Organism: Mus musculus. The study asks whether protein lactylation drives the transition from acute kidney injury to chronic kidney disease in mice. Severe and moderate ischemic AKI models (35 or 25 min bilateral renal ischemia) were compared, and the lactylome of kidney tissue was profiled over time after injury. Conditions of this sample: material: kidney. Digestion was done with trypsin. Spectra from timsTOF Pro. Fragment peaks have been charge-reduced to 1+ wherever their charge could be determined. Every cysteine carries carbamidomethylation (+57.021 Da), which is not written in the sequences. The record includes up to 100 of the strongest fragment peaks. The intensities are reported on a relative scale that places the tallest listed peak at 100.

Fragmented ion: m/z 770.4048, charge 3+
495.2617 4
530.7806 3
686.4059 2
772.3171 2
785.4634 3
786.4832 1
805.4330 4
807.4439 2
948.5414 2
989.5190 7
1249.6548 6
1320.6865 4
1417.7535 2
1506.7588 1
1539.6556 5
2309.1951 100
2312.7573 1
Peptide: K[+86.0368]TEIKVYWDAPSPAPDHIR, probability 20% or KTEIK[+86.0368]VYWDAPSPAPDHIR, probability 20% or something unlisted, probability 60%
Measured neutral mass: 2308.193 Da
Fragment matches, assuming the first: 495.26 y9++ | 530.78 y10++ | 686.41 b5 | 805.43 y7 | 948.54 b7 | 989.52 y9 | 1249.65 b9 | 1320.69 b10 | 2309.20 precursor